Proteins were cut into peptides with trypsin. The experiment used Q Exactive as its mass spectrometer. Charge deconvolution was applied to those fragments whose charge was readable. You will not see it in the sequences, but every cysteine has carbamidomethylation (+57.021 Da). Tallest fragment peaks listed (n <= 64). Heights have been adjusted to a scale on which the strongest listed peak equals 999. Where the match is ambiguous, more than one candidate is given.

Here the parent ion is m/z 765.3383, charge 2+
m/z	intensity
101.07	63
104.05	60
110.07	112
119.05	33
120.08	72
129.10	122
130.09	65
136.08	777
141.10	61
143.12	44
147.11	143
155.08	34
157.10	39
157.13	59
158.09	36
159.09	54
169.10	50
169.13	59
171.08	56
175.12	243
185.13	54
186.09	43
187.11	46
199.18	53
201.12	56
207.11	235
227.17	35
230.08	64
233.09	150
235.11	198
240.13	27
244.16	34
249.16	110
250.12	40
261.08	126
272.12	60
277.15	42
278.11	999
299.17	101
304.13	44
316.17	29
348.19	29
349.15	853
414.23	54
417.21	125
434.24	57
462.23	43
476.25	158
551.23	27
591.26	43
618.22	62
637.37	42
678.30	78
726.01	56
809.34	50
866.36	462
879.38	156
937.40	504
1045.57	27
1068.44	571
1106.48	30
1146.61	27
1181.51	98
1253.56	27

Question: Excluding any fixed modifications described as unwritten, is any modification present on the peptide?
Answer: No reportable modification.

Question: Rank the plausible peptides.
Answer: YNAIMAGMSDTAER
How sure: 0.99

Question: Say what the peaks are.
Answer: 104.05: immonium M | 136.08: immonium Y | 157.13: int(AI-CO) | 158.09: y1-NH3 | 175.12: y1 | 185.13: int(AI) | 186.09: int(NA) | 250.12: a2 | 261.08: b2-NH3 | 278.11: b2 | 299.17: int(NAI) | 316.17: int(AIM) | 349.15: b3 | 434.24: a4 | 462.23: b4 | 476.25: y4 | 591.26: y5 | 678.30: y6 | 809.34: y7 | 866.36: y8 | 937.40: y9 | 1068.44: y10 | 1181.51: y11

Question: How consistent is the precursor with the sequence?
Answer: Compared with the calculated m/z (765.3398), the error amounts to -1.9 ppm.